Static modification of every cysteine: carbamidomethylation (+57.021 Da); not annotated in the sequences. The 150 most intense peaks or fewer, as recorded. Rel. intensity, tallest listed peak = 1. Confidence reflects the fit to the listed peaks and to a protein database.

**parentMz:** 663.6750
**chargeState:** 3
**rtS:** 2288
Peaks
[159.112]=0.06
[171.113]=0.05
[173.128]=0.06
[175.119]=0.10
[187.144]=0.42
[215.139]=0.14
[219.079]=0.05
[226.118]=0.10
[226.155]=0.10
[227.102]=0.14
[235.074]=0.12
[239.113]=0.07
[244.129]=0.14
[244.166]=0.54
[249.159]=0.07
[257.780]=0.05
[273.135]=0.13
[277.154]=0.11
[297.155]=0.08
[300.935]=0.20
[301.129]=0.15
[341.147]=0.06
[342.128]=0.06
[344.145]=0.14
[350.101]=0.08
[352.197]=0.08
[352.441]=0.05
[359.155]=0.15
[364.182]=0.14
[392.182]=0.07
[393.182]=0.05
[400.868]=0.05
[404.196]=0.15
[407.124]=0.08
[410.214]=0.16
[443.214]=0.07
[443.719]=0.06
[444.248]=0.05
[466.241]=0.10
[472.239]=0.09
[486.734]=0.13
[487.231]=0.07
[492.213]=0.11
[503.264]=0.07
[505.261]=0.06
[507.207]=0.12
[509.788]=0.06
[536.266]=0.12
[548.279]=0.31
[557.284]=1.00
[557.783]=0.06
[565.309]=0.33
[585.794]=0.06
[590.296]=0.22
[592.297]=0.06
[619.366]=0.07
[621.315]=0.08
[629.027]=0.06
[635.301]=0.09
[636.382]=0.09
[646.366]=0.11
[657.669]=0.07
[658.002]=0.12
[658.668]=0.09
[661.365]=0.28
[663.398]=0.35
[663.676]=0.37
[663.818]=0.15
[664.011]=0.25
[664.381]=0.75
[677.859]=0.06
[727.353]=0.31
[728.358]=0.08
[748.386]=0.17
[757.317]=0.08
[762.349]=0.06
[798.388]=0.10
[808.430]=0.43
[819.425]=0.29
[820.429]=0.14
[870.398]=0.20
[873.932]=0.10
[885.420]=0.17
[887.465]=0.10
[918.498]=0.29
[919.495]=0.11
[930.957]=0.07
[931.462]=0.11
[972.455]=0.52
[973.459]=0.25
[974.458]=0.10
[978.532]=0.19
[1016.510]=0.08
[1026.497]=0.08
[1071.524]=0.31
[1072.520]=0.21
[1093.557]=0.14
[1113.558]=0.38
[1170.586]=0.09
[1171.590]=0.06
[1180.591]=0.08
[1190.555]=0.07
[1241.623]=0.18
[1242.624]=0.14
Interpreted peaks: 244.166 = y2 +PK, 404.196 = y3 +C, 503.264 = y4 +V, 590.296 = y5 +S, 727.353 = y6 +H, 364.182 = y6^2+, 798.388 = y7 +A, 885.420 = y8 +S, 443.214 = y8^2+, 972.455 = y9 +S, 486.734 = y9^2+, 1071.524 = y10 +V, 536.266 = y10^2+, 1170.586 = y11 +V, 585.794 = y11^2+, 1241.623 = y12 +A, 621.315 = y12^2+, 677.859 = y13^2+ +I, 930.957 = y17^2+, 244.129 = b2 +KN[+0.9840], 359.155 = b3 +D, 472.239 = b4 +I, 635.301 = b5 +Y, 748.386 = b6 +I, 819.425 = b7 +A, 410.214 = b7^2+, 918.498 = b8 +V, 226.155 = y2-18, 226.118 = b2-18, 227.102 = b2-17, 341.147 = b3-18, 342.128 = b3-17, 444.248 = a4, 657.669 = prec-18^3+, 658.002 = prec-17^3+, 663.676 = prec^3+, 171.113 = int(AV), 249.159 = int(IY-28), 277.154 = int(IY), 344.145 = int(N[+0.9840]DI), 392.182 = int(DIY), 505.261 = int(DIYI), 507.207 = int(N[+0.9840]DIY), 443.719 = y8^2+ iso1, 487.231 = y9^2+ iso1, 664.011 = prec^3+ iso1, 728.358 = y6 iso1, 820.429 = b7 iso1, 919.495 = b8 iso1, 931.462 = y17^2+ iso1, 973.459 = y9 iso1, 974.458 = y9 iso2, 1072.520 = y10 iso1, 1171.590 = y11 iso1, 1242.624 = y12 iso1
Candidate: KN[+0.9840]DIYIAVVSSAHSVCPK, probability 98%
Modifications: deamidation on N2 | Calculated monoisotopic mass: 1988.0037 Da | Mass error: -0.3 ppm | Explained intensity: 50% | Bond coverage: 16 of 17 | Precursor neutral mass: 1988.003 Da | Order not shown by the fragments: P17-K18

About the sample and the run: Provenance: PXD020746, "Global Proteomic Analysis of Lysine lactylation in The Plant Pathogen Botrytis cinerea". Experimental condition: organism: Botrytis cinerea; strain: B05.10; material: mycelium; genotype: wild type; medium: YEPD; extract: anti-lactyllysine enriched tryptic peptides. Proteolytic enzyme: trypsin. Fragment spectra were generated by HCD and measured on Q Exactive HF.